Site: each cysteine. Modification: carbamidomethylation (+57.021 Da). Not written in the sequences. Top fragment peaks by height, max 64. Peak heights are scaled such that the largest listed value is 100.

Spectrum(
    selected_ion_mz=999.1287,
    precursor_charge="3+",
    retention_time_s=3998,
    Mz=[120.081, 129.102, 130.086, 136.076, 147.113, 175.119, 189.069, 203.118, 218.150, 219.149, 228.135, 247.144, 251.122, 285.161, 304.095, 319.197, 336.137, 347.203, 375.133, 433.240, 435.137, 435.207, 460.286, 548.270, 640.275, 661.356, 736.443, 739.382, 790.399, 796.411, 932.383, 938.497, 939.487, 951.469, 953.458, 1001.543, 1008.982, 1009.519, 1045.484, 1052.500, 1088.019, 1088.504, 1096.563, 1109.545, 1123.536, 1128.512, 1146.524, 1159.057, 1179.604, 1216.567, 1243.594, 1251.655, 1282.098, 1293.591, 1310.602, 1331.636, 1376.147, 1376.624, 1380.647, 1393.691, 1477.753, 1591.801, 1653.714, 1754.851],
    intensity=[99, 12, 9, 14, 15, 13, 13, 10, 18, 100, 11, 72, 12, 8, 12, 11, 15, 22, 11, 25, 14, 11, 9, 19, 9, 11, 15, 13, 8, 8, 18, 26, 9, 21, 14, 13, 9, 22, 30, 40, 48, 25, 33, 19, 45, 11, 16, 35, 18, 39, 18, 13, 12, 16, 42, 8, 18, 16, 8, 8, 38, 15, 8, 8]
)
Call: HYGPGQYEITFSSADVM(+15.99)SASDYLITAR [0.99]
Theoretical neutral mass: 2994.3706 Da; Share of listed intensity explained: 39%; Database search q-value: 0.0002; Order not shown by the fragments: H1-Q6, Y7-E8, S13-D15, S20-D21, Y22-L23, T25-A26
Peaks accounted for: 120.08 imm F, 1088.02 y20-H2O++, 1310.60 y24-H2O++, 1096.56 y10+, 1045.48 b9+, 938.50 y8+, 1088.50 y20-NH3++, 347.20 y3+, 1009.52 y9+, 932.38 b8+, 1243.59 y11+, 1179.60 y11-CH4SO+, 1146.52 b10+, 1293.59 b11+, 736.44 y6+, 136.08 imm Y, 175.12 y1+, 1128.51 b10-H2O+, 460.29 y4+, 640.28 b6+, 1380.65 b12+, 1393.69 y13-CH4SO+, 1653.71 b15+

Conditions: Experimental condition: organism: Metallosphaera javensis; material: whole cells; treatment: none (host monoculture). The protease here was trypsin. Run on Orbitrap Exploris 480, fragmented with HCD.